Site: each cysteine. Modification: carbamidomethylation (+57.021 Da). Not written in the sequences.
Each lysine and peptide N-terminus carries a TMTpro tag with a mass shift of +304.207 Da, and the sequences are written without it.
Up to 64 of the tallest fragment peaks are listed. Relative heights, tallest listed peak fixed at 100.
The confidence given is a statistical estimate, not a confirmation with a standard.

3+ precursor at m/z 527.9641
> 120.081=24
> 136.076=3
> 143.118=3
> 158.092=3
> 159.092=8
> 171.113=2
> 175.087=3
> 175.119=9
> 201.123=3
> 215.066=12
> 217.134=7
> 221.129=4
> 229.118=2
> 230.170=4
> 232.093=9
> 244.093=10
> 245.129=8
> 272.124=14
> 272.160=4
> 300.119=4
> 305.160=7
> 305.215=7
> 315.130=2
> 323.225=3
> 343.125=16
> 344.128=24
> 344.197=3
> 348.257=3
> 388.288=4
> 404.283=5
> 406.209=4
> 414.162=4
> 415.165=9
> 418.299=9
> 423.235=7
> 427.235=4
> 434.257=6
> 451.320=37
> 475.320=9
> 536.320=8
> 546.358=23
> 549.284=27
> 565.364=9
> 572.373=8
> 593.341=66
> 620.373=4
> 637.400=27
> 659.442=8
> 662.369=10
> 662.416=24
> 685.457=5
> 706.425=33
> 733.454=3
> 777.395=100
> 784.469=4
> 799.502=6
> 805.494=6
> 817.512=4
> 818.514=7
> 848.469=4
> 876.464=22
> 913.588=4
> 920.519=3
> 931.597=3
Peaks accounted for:
| m/z | ion |
|---|---|
| 175.119 | y1 |
| 423.235 | y3 |
| 536.320 | y4 |
| 593.341 | y5 |
| 706.425 | y6 |
| 805.494 | y7 |
| 920.519 | y8 |
| 434.257 | b1 |
| 549.284 | b2 |
| 662.369 | b3 |
| 777.395 | b4 |
| 876.464 | b5 |
| 158.092 | y1-NH3 |
| 305.160 | y2-NH3 |
| 406.209 | y3-NH3 |
| 848.469 | a5 |
| 143.118 | LG-CO internal |
| 171.113 | LG internal |
| 201.123 | DL-CO internal |
| 229.118 | DL internal |
| 272.160 | GLT internal |
| 120.081 | immonium F |
| 305.215 | cleaved tag |
Putative peptide: EDLDVLGLTFR
Probability: 50%
Alternative assignments: EDIDVIGLTFR 50%
Precursor neutral mass: 1580.870 Da

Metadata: Organism(s): Rattus norvegicus. Recorded for this sample: material: hippocampus; time: young adult (8 weeks old at start); tmt mix: ethanol gavage and water gavage rats; fraction: 2. The protein sample was treated with trypsin for digestion. Which instrument? Q Exactive HF.